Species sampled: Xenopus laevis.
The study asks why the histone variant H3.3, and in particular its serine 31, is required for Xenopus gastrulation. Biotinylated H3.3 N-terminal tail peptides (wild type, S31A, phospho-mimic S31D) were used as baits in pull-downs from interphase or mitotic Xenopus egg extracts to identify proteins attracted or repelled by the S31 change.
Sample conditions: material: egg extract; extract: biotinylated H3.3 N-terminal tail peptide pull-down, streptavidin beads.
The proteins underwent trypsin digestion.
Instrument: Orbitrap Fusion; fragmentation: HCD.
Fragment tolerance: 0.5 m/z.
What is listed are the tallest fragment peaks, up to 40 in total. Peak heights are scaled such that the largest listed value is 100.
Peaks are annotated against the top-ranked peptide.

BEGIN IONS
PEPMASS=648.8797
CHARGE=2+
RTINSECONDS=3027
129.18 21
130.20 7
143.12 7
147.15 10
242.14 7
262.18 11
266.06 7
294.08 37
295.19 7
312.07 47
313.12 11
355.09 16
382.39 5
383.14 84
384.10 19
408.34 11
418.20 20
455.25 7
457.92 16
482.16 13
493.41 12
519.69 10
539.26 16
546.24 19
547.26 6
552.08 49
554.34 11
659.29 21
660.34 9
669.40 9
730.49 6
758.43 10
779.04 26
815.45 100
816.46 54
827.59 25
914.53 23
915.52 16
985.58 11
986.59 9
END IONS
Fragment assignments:
147.15: y1 +K
262.18: y2 +D
418.20: y4 +GV
546.24: y5 +K
659.29: y6 +I
758.43: y7 +V
815.45: y8 +G
408.34: y8(2+)
914.53: y9 +V
457.92: y9(2+)
985.58: y10 +A
493.41: y10(2+)
312.07: b3 +(pyro)-QTV
383.14: b4 +A
482.16: b5 +V
539.26: b6 +G
294.08: b3-H2O
355.09: a4
384.10: b4 isotope
547.26: y5 isotope
660.34: y6 isotope
816.46: y8 isotope
915.52: y9 isotope
Ranking:
* (pyro)-QTVAVGVIKGVDK - 0.99
Modified residues: cyclisation to pyroglutamate on the N-terminus
Precursor error: -0.0 ppm
Explained intensity: 72%
Bond coverage: 9 of 12
Order taken from the database: Q1-V3, G10-V11